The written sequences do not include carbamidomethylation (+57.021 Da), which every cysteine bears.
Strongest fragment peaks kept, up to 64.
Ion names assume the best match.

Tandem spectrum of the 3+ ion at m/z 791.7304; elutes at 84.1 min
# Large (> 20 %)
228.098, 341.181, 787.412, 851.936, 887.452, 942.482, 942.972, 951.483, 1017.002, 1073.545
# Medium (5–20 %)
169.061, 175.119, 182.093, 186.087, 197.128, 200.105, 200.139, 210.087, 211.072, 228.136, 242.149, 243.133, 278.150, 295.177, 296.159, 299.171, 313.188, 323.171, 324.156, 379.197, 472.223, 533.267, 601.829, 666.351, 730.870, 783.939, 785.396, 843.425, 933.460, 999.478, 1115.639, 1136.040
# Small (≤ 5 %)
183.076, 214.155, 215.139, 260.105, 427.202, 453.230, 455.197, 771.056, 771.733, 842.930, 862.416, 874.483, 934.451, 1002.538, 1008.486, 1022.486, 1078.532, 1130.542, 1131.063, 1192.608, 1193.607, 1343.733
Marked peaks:
175.119 y1 +R
533.267 y4 +QTE
933.460 y8
601.829 y10(2+) +LR
666.351 y11(2+) +E
730.870 y12(2+) +E
787.412 y13(2+) +I
851.936 y14(2+) +E
887.452 y15(2+) +A
951.483 y16(2+) +Q
1017.002 y17(2+) +M
1073.545 y18(2+) +L
228.098 b2 +(ac)-AN
341.181 b3 +L
472.223 b4 +M
379.197 y6-H2O(2+)
842.930 y14-H2O(2+)
843.425 y14-NH3(2+)
942.482 y16-H2O(2+)
942.972 y16-NH3(2+)
1008.486 y17-NH3(2+)
210.087 b2-H2O
211.072 b2-NH3
323.171 b3-H2O
324.156 b3-NH3
455.197 b4-NH3
200.105 a2
313.188 a3
200.139 int(NL-CO)
215.139 int(EI-CO)
228.136 int(NL)
243.133 int(EI)
260.105 int(MQ)
Matches:
1) (ac)-ANLMQAEIEELRASLEQTER | 40%
2) other | 60%

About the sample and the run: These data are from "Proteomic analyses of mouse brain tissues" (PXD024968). Source species: Mus musculus. Proteins were subjected to digestion with trypsin. Mass spectrometer: Q Exactive HF. Fragmentation method: HCD.